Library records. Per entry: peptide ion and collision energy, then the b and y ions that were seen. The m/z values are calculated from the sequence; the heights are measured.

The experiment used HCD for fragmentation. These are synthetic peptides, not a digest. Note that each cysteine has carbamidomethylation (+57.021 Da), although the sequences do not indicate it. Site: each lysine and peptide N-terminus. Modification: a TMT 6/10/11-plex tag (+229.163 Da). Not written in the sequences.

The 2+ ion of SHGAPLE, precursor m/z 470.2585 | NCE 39
148.060 6 y1
261.145 16 y2
291.664 62 b4 2+
317.202 10 b1
340.190 8 b5 2+
358.197 19 y3
454.261 12 b2
511.283 56 b3
582.320 100 b4

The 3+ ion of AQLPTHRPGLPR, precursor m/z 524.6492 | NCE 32
175.119 42 y1
301.207 17 b1
416.749 25 y7 2+
429.266 25 b2
515.799 17 y9 2+
517.309 58 b7 2+
539.330 100 y5
542.350 33 b3
636.370 17 y11 2+
650.888 50 b10 2+
699.414 33 b11 2+
740.450 17 b5

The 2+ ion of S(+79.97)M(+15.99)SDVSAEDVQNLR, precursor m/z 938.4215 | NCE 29
175.119 36 y1
288.203 10 y2
397.169 32 b1
402.246 8 y3
530.305 12 y4
544.204 2 b2
629.373 100 y5
744.400 19 y6
746.263 16 b4
845.331 8 b5
873.442 10 y7
944.480 12 y8
1031.512 26 y9
1130.580 34 y10
1245.607 9 y11
1247.470 8 b9
1332.639 10 y12

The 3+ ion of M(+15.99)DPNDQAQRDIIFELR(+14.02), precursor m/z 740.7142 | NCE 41
189.135 74 y1
302.219 100 y2
377.206 2 b1
431.261 4 y3
492.233 13 b2
538.317 3 y8 2+
578.330 15 y4
602.346 2 y9 2+
637.864 4 y10 2+
691.414 15 y5
701.894 50 y11 2+
759.407 3 y12 2+
765.364 2 b11 2+
804.498 18 y6
818.355 3 b5
864.955 68 y14 2+
919.525 14 y7
922.469 3 y15 2+

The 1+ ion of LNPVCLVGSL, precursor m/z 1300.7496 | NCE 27
343.254 10 b1
457.297 43 b2
554.350 4 b3
648.339 2 y6
653.418 40 b4
813.449 31 b5
844.460 15 y8
926.533 55 b6
958.503 8 y9
1025.602 100 b7
1082.623 25 b8
1169.655 30 b9

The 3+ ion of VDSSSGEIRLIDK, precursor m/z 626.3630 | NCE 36
329.239 15 b1
376.276 63 y1
437.290 4 y5 2+
444.266 31 b2
491.303 29 y2
493.832 100 y6 2+
531.298 5 b3
580.809 19 b9 2+
586.864 3 y8 2+
618.330 7 b4
630.380 6 y9 2+
637.351 4 b10 2+
673.896 5 y10 2+
693.893 5 b11 2+
705.362 8 b5
717.412 47 y11 2+
751.407 48 b12 2+
762.383 16 b6
774.925 21 y12 2+
891.426 66 b7
1004.510 5 b8
1548.843 3 y12

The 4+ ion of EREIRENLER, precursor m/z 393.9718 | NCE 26
175.119 100 y1
304.162 50 y2
405.558 50 y9 3+
465.262 100 y7 2+
466.923 100 b9 3+
529.783 50 y8 2+

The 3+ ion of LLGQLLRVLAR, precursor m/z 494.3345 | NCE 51
175.119 100 y1
246.156 14 y2
343.254 81 b1
359.240 22 y3
456.338 49 b2
458.309 29 y4
512.347 8 b7 2+
513.360 61 b3
569.875 6 y10 2+
641.418 51 b4
754.502 15 b5
867.586 5 b6

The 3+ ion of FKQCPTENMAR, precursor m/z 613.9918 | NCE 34
175.119 82 y1
246.156 6 y2
367.752 17 b2 2+
377.197 4 y3
377.239 12 b1
431.781 34 b3 2+
489.710 6 y8 2+
491.239 28 y4
511.797 89 b4 2+
560.323 6 b5 2+
610.847 20 b6 2+
620.282 6 y5
675.368 60 b7 2+
721.330 7 y6
732.389 100 b8 2+
797.910 35 b9 2+
818.383 54 y7
833.428 35 b10 2+
978.413 10 y8

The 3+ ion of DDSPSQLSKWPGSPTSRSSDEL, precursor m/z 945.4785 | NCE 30
345.197 52 b1
460.224 86 b2
547.256 24 b3
708.890 86 b9 2+
731.341 10 b5
801.930 100 b10 2+
878.967 10 b12 2+
888.460 7 y14 2+
922.483 24 b13 2+
931.976 14 y15 2+
988.518 7 y16 2+
991.469 14 y9
1059.516 3 b8
1078.501 7 y10
1096.063 3 y18 2+
1135.523 7 y11
1144.590 10 y19 2+
1188.106 34 y20 2+
1232.575 69 y12
1245.619 7 y21 2+
1418.655 14 y13

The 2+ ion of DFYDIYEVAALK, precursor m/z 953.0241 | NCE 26
345.197 29 b1
376.276 60 y1
489.360 28 y2
492.266 17 b2
560.397 36 y3
631.434 47 y4
655.329 21 b3
730.502 26 y5
770.356 100 b4
859.545 19 y6
883.440 43 b5
1022.608 54 y7
1046.503 25 b6
1135.692 65 y8
1175.546 32 b7
1250.719 18 y9
1274.614 36 b8
1345.651 27 b9
1413.783 13 y10
1416.688 24 b10
1529.773 17 b11
1560.851 13 y11

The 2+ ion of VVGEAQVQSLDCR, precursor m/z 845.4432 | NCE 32
175.119 8 y1
329.239 43 b1
335.150 100 y2
428.307 20 b2
450.177 4 y3
485.328 6 b3
563.261 2 y4
614.371 16 b4
650.293 4 y5
685.408 9 b5
778.351 4 y6
813.467 19 b6
877.420 4 y7
912.535 11 b7
1005.478 3 y8
1040.594 6 b8
1076.515 8 y9
1127.626 3 b9
1205.558 2 y10
1240.710 1 b10
1262.579 12 y11
1355.737 14 b11
1361.648 16 y12
1515.767 2 b12

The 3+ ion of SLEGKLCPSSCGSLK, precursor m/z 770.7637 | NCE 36
317.202 33 b1
376.276 64 y1
397.226 2 y5 2+
430.286 22 b2
487.308 60 b5 2+
489.360 21 y2
532.784 13 y8 2+
543.850 34 b6 2+
559.329 40 b3
576.392 15 y3
612.799 5 y9 2+
616.350 19 b4
623.865 91 b7 2+
633.413 40 y4
672.391 3 b8 2+
715.908 20 b9 2+
759.424 18 b10 2+
793.444 28 y5
839.439 11 b11 2+
847.970 5 y11 2+
867.950 14 b12 2+
876.481 27 y12 2+
880.476 31 y6
911.466 20 b13 2+
941.002 15 y13 2+
967.508 21 y7
968.008 12 b14 2+
973.608 22 b5
997.544 18 y14 2+
1064.561 100 y8
1086.692 13 b6
1224.591 31 y9
1246.723 15 b7
1337.675 13 y10